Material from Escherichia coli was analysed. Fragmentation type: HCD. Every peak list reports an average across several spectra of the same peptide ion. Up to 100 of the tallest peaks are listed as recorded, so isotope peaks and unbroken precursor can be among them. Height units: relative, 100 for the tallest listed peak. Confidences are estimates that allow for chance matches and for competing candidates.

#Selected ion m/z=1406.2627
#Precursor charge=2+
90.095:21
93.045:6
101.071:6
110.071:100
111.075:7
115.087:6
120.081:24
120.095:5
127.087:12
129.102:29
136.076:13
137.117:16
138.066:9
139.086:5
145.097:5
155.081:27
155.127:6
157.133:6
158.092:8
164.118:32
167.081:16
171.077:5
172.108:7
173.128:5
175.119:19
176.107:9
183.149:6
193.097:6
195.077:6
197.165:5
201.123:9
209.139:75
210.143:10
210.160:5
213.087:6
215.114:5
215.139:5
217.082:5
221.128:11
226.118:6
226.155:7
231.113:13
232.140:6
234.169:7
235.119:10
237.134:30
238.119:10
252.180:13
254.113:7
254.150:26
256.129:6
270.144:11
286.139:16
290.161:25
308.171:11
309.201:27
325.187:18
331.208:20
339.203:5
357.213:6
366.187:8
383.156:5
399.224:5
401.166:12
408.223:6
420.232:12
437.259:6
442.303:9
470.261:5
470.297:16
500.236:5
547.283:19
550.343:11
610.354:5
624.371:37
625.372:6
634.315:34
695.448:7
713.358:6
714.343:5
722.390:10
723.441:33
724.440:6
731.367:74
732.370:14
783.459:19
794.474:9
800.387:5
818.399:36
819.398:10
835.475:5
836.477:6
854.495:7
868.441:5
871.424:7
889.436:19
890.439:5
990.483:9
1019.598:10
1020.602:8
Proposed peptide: AALAAGGEAAK[+8.0142]K[+8.0142]VEIPGVATTASPSSEVGR
Probability: 0.90
PTMs: a heavy SILAC label on K11 and a heavy SILAC label on K12
Explained intensity: 30%
Cleavages seen: 9 of 29
Source protein: Protein YdgH (ydgH, P76177)
Protein positions: 197-226
Assigned peaks: 115.087 a2, 158.092 y1-NH3, 175.119 y1, 215.114 y2-NH3, 232.140 y2, 238.119 int. ASP-H2O, 254.150 int. PGV, 256.129 int. ASP, 286.139 int. EVG, 325.187 int. PGVA, 331.208 y3, 401.166 int. PSSE, 500.236 int. PSSEV, 547.283 y5, 634.315 y6, 713.358 y7-H2O, 714.343 y7-NH3, 731.367 y7, 732.370 y7 iso1, 800.387 y8-H2O, 818.399 y8, 819.398 y8 iso1, 871.424 y9-H2O, 889.436 y9, 890.439 y9 iso1, 990.483 y10